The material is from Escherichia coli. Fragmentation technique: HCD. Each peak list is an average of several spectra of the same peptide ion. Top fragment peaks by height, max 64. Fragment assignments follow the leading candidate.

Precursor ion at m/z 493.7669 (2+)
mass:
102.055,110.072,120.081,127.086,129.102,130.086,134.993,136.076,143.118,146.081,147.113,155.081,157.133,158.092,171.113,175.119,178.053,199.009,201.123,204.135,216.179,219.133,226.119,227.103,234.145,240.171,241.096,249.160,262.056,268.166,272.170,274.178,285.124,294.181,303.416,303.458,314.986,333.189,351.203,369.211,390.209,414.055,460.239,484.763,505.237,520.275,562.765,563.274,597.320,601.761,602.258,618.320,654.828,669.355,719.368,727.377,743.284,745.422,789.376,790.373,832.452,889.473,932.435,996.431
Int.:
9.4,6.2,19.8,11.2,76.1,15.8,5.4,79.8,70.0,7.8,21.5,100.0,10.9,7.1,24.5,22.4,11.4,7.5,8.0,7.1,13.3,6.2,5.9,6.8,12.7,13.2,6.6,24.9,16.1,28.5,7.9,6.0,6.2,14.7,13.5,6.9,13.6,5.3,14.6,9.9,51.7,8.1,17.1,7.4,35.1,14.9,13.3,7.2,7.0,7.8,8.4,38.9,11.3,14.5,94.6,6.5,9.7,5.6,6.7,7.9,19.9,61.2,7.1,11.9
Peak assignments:
m/z 175.119: y1
m/z 333.189: y3
m/z 390.209: y4
m/z 505.237: y5
m/z 618.320: y6
m/z 719.368: y7
m/z 832.452: y8
m/z 889.473: y9
m/z 155.081: b2
m/z 268.166: b3
m/z 369.211: b4
m/z 597.320: b6
m/z 158.092: y1-NH3
m/z 351.203: b4-H2O
m/z 127.086: a2
m/z 240.171: a3
m/z 484.763: p-H2O^2+
m/z 143.118: int. GI-CO
m/z 171.113: int. GI
Best candidate: PGITLDGTGR, 0.99
Chemical formula: C41H71N13O15 | Theoretical neutral mass: 985.5193 Da | Explained intensity: 51% | Residues whose order the peaks leave open: T8-G9